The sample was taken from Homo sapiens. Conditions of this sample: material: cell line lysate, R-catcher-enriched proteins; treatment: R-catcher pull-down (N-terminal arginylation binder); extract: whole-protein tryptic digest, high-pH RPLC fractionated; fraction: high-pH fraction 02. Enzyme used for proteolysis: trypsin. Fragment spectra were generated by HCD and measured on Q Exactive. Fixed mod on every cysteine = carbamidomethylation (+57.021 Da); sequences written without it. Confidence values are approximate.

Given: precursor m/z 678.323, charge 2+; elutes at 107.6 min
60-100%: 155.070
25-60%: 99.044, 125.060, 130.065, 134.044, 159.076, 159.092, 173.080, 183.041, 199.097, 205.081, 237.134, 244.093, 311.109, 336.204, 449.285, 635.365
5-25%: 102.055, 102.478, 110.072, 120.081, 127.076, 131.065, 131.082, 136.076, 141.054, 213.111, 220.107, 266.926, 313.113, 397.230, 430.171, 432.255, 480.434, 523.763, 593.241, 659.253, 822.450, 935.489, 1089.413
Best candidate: VHVLWWNESAD
Reliability: 0.99
Calculated mass: 1354.6306 Da
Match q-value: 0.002
Observed mass: 1354.631 Da
Termini: one end was not made by the enzyme
Annotation:
y1 +D	134.04
y2 +A	205.08
b2 +VH	237.13
b3 +V	336.20
b4 +L	449.29
b5 +W	635.37
b7 +WN	935.49
b8-H2O 2+	523.76
internal WNE	430.17
immonium E	102.06
immonium H	110.07
immonium W	159.09